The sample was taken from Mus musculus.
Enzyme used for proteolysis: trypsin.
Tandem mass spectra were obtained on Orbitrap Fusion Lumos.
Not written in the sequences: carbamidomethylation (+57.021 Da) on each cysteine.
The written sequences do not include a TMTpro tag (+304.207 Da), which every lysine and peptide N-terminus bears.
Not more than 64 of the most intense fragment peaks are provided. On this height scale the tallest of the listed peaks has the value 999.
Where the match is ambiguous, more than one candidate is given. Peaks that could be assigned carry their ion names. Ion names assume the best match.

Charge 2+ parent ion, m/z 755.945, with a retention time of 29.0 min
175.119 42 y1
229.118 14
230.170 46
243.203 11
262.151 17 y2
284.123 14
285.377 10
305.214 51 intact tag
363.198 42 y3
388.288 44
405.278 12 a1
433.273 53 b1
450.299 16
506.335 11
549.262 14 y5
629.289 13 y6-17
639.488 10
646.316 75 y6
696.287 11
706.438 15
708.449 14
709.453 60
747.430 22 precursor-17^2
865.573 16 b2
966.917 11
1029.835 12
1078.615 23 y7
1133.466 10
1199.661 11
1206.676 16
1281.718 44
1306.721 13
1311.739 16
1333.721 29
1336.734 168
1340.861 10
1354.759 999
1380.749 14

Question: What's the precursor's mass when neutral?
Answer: In daltons, 1509.875, from (m/z − 1.00728) × 2.

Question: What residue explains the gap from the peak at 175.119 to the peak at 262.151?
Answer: The step is 87.032; serine (S) has residue mass 87.032 and matches it.

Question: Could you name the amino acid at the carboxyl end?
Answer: Arginine (R).

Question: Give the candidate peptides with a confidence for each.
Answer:
- QKPGETSR | confident, 99%

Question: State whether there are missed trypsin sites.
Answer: None.

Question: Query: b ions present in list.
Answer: b1 and b2.

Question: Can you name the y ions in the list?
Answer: y1, y2, y3, y5, y6 and y7.

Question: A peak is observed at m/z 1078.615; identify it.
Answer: It is y7 at m/z 1078.615: the last 7 residues (KPGETSR), charge 1+.